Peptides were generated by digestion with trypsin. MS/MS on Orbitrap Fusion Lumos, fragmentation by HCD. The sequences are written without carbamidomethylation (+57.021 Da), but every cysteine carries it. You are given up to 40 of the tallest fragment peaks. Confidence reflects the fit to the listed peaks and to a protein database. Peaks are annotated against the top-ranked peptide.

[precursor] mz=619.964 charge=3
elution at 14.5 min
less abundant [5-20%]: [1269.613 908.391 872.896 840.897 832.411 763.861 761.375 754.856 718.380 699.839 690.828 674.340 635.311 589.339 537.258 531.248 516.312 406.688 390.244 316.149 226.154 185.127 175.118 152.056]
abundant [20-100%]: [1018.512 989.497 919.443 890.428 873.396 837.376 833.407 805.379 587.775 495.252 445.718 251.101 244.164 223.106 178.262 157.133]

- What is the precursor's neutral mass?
  1856.870 Da, calculated as (m/z − 1.00728) × 3.

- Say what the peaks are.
  a2 at 157.133; b2 at 185.127; y2-H2O at 226.154; y2 at 244.164; y13^2 at 635.311; y6 at 674.340; y14-NH3^2 at 690.828; y15-H2O^2 at 754.856; y7 at 761.375; y15^2 at 763.861; y16-CH4SO^2 at 805.379; y8 at 832.411; y16^2 at 837.376; y17-CH4SO^2 at 840.897; y17^2 at 872.896; y17^2 iso1 at 873.396; y9 at 919.443; y10 at 1018.512; y13 at 1269.613

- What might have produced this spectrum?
  LAM[+15.9949]EQGGHVSASSQSQPK
Estimated probability: 99%

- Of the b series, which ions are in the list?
  b2.

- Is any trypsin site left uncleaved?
  There are none.

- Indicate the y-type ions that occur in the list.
  y2, y6, y7, y8, y9, y10, y13, y15, y16 and y17.

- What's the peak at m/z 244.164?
  m/z 244.164, ion y2, the last 2 residues (PK), charge 1+.